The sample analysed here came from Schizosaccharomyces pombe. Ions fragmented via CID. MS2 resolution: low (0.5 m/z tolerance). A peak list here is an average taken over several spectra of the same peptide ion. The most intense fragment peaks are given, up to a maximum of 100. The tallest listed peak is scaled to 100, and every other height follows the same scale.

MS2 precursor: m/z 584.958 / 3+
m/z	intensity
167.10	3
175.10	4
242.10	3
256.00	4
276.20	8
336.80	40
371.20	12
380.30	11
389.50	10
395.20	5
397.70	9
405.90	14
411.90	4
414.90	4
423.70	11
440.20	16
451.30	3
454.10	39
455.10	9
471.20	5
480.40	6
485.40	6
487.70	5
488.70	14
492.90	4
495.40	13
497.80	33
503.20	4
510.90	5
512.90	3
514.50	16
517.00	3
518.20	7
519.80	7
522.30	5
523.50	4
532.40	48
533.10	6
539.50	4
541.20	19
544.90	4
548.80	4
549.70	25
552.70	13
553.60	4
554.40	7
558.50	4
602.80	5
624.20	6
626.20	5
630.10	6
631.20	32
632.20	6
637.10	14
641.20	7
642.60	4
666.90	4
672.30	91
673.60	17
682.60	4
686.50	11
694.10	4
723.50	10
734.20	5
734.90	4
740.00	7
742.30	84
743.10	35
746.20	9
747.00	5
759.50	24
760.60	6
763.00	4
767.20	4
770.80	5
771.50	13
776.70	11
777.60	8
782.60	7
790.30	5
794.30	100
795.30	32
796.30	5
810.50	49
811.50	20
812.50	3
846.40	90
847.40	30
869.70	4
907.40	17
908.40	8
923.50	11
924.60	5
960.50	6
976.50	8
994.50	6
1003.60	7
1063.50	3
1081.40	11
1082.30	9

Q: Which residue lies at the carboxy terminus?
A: Arginine [R].

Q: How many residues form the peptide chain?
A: Length: 14 residues.

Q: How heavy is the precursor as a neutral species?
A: Computed: 1751.852 Da. Method: (m/z − 1.00728) × 3.

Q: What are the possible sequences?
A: PEFEQYISSPWLTR - 0.99

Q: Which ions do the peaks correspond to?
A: {"175.10": "y1", "276.20": "y2", "336.80": "y5²⁺", "371.20": "y3-H2O", "380.30": "y6²⁺", "397.70": "b6²⁺", "423.70": "y7²⁺", "454.10": "b7²⁺", "480.40": "y8²⁺", "488.70": "b8-H2O²⁺", "497.80": "b8²⁺", "503.20": "b4", "532.40": "b9-H2O²⁺", "541.20": "b9²⁺", "631.20": "b5", "632.20": "b5 iso1", "672.30": "y5", "759.50": "y6", "760.60": "y6 iso1", "794.30": "b6", "795.30": "b6 iso1", "846.40": "y7", "847.40": "y7 iso1", "907.40": "b7", "908.40": "b7 iso1", "994.50": "b8", "1081.40": "b9", "1082.30": "b9 iso1"}

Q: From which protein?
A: ATP synthase subunit 5, mitochondrial (atp5, O74479), residues 75 to 88.

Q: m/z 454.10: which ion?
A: m/z 454.10, ion b7²⁺, the first 7 residues (PEFEQYI), charge 2+.

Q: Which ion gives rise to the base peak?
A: The signal at m/z 794.30 corresponds to b6, namely the first 6 residues (PEFEQY), charge 1+.

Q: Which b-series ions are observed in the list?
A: b4, b5, b6, b7, b8 and b9.